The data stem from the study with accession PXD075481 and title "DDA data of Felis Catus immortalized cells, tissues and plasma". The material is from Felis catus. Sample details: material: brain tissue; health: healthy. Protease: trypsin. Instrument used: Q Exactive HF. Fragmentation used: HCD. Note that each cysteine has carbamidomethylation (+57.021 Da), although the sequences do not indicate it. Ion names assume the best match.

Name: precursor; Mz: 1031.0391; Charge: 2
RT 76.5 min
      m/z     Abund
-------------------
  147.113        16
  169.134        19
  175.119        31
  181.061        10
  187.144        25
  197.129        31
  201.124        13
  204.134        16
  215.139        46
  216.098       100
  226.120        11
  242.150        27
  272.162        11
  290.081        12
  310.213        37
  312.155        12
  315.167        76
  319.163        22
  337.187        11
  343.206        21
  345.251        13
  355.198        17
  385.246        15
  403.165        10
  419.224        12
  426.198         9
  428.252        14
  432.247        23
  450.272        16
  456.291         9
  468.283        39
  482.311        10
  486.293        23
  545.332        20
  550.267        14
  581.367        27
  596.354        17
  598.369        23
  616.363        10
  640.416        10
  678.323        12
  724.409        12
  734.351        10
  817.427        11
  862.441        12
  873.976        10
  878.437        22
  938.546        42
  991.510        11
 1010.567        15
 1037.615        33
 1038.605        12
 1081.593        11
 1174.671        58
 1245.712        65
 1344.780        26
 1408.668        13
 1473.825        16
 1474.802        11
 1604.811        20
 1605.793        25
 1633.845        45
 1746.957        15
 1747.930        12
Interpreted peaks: 175.12 y1, 482.31 y4, 596.35 y6, 724.41 y7, 938.55 y9, 1037.62 y10, 1174.67 y11, 1245.71 y12, 1344.78 y13, 1473.83 y14, 1633.85 y15, 817.43 y15++, 1746.96 y16, 873.98 y16++, 216.10 b2, 315.17 b3, 428.25 b4, 187.14 internal TL-CO, 197.13 internal TL-H2O, 201.12 internal VT, 215.14 internal TL, 242.15 internal LQ, 290.08 internal CE, 403.17 internal ICE
Putative IDs: {"SQVICEVAHVTLQGGPPLR": "99%"}
Calculated monoisotopic mass: 2060.0837 Da | Precursor mass error: -9.7 ppm | Explained intensity: 53% | Bond coverage: 13 of 18 | Residues whose order the peaks leave open: S1-Q2, T11-L12, P16-L18